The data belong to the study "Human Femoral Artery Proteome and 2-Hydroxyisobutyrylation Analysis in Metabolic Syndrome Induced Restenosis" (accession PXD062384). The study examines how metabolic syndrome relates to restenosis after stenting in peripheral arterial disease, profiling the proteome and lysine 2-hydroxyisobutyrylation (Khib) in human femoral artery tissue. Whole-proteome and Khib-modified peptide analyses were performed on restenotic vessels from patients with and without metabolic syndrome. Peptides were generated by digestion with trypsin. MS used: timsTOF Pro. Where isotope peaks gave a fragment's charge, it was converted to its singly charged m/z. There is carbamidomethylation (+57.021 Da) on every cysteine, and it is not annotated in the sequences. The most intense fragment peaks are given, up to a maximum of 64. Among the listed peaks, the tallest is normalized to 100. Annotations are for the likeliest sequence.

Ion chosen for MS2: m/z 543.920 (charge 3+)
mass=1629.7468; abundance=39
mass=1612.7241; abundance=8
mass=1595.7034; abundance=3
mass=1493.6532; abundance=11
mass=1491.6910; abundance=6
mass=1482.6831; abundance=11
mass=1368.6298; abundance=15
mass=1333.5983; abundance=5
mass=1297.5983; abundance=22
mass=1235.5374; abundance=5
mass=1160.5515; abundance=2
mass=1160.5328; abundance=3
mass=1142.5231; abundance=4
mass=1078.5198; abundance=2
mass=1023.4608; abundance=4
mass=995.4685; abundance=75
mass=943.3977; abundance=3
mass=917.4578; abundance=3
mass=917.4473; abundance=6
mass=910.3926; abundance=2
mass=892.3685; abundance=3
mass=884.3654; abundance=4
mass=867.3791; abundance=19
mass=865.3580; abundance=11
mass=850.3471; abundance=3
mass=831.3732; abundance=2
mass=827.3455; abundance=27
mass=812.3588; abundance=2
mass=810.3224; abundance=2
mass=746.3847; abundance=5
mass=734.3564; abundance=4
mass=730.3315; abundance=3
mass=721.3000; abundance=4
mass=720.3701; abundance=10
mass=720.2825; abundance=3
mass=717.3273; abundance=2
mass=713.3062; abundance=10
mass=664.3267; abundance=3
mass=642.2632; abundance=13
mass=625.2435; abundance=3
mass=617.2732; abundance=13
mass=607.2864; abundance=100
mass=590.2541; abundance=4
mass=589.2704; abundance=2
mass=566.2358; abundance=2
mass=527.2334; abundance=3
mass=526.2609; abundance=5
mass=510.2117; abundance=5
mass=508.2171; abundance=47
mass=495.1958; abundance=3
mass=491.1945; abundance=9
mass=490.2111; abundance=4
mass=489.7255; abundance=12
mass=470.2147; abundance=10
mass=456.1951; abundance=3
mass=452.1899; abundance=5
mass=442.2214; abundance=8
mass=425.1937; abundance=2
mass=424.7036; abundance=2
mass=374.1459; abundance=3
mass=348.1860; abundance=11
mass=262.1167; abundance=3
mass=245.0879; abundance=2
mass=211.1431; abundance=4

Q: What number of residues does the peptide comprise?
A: 15 amino acid residues.

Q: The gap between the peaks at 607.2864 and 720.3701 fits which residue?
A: A gap of 113.0837 fits leucine or isoleucine (L/I), residue mass 113.0841.

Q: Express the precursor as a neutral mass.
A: First m/z − 1.00728, then × 3: 1628.738 Da.

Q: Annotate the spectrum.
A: 348.1860 (y(3) +NSK) | 508.2171 (y(4) +C) | 607.2864 (y(5) +V) | 720.3701 (y(6) +I) | 917.4473 (y(8) +NT[Dehydrated]) | 1160.5328 (y(11) +GDA) | 1297.5983 (y(12) +H) | 1368.6298 (y(13) +A) | 1482.6831 (y(14) +N) | 262.1167 (b(2) +FN) | 470.2147 (b(4) +AH) | 527.2334 (b(5) +G) | 642.2632 (b(6) +D) | 713.3062 (b(7) +A) | 827.3455 (b(8) +N) | 910.3926 (b(9) +T[Dehydrated]) | 1023.4608 (b(10) +I) | 490.2111 (y(4)-H2O) | 491.1945 (y(4)-NH3) | 589.2704 (y(5)-H2O) | 590.2541 (y(5)-NH3) | 1142.5231 (y(11)-H2O) | 245.0879 (b(2)-NH3) | 510.2117 (b(5)-NH3) | 625.2435 (b(6)-NH3) | 810.3224 (b(8)-NH3) | 892.3685 (b(9)-H2O) | 442.2214 (a(4)) | 995.4685 (a(10)) | 1629.7468 (parent) | 374.1459 (internal VCN)

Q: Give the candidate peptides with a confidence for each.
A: FNAHGDANT[Dehydrated]IVCNSK (prob. 0.90)

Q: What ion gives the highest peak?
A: The annotation at m/z 607.2864 is y(5), which stands for the last 5 residues (VCNSK), charge 1+.

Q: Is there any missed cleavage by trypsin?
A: No.